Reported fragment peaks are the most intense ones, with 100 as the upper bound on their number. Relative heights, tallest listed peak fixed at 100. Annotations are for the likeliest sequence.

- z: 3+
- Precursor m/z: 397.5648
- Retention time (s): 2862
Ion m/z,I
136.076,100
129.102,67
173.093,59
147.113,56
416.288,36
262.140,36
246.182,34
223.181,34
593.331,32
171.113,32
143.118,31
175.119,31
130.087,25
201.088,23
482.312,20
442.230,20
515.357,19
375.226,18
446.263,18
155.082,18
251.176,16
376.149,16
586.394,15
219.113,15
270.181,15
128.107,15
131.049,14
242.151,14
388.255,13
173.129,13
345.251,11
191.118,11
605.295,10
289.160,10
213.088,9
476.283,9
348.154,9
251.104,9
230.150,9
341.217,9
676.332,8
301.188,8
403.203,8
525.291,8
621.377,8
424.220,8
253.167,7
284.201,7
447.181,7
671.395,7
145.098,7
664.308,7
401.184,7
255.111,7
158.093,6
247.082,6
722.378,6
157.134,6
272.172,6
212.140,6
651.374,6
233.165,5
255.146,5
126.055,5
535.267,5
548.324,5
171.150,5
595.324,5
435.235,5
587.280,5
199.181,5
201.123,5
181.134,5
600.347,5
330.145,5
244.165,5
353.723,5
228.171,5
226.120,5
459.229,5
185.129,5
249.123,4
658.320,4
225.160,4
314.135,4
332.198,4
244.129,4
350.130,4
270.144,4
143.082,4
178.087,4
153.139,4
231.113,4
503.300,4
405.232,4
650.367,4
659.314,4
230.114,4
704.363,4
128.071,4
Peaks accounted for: y1 +K at 147.113, y2 +V at 246.182, y3 +V at 345.251, y3(2+) at 173.129, y4 +A at 416.288, y5 +V at 515.357, y6 +A at 586.394, b2 +KT at 230.150, b4 +PN(deam) at 442.230, b5 +Y at 605.295, b6 +A at 676.332, y1-18 at 129.102, y1-17 at 130.087, y2-18 at 228.171, b2-18 at 212.140, b4-18 at 424.220, b5-18 at 587.280, b6-18 at 658.320, int AVA at 242.151, int VAV at 270.181, int TPN(deam) at 314.135, int AVAV at 341.217, int PN(deam)Y at 376.149, imm. Y at 136.076
Interpretation: KTPN(deam)YAVAVVK
Certainty: 98%
Elemental formula: C55H91N13O16; Calculated monoisotopic mass: 1189.6707 Da; Matched intensity: 40%; Backbone bonds with an ion: 8 of 10; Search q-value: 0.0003; Protein: Transferrin (692564, O97158); Location: 451-461; Measured neutral mass: 1189.673 Da; Order taken from the database: K1-T2, P3-N4

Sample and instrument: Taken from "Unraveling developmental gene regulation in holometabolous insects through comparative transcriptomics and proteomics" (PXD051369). Source organism: Bombyx mori. Experimental condition: material: whole animal; time: pupa, day 3 post-pupation; stage: pupa. The digestion used trypsin. Instrument and fragmentation method: Orbitrap Exploris 480, HCD.